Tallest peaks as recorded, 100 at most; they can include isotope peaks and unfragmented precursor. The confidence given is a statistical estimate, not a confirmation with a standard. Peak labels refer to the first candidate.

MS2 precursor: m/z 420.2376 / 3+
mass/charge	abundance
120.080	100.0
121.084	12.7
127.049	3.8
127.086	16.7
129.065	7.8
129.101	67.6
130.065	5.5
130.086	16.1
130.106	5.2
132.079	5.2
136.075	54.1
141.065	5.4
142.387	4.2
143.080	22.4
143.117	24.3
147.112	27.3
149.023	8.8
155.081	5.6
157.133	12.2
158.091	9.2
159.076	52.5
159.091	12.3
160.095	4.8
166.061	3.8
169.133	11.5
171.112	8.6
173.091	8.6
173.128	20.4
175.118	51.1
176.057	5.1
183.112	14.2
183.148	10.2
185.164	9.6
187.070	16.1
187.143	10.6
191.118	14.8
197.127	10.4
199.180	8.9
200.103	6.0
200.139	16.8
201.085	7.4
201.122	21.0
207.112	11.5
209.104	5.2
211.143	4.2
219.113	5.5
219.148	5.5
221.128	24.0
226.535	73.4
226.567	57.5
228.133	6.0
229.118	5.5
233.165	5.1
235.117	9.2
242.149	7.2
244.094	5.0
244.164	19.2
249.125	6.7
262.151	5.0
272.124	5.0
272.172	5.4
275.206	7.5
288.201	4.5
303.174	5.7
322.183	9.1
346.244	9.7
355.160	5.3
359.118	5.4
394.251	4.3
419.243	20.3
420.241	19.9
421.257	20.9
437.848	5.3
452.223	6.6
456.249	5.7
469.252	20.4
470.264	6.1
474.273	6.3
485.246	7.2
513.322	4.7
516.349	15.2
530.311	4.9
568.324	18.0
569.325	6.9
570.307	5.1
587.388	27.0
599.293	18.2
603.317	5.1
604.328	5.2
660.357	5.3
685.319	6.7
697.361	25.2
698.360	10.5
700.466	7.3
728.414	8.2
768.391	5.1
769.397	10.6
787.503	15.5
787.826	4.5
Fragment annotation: 129.101 [y1-18]; 130.086 [y1-17]; 130.106 [y1-18 M+1]; 147.112 [y1]; 159.076 [a2]; 187.070 [b2]; 244.094 [b3]; 275.206 [y2]; 346.244 [y3]; 359.118 [b4]; 394.251 [y8^2+]; 516.349 [y5]; 587.388 [y6]; 700.466 [y7]; 787.503 [y8]
Match: DAGDLSIAGIAKK 0.99
PTMs: none | Molecular formula: C54H95N15O19 | Theoretical neutral mass: 1257.6929 Da | Error: -1.5 ppm | Bonds covered: 10 of 12 | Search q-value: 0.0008 | Stretches of unproven order: D1-A2, G9-I10

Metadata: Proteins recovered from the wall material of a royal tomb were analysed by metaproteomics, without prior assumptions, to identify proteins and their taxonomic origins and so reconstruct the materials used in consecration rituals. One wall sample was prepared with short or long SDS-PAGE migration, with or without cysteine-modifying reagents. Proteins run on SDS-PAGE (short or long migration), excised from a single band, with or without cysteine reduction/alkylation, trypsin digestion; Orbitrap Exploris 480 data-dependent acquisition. Sample details: material: tomb wall material. Protein digestion was performed with trypsin. The mass spectrometer used for acquisition was Orbitrap Exploris 480.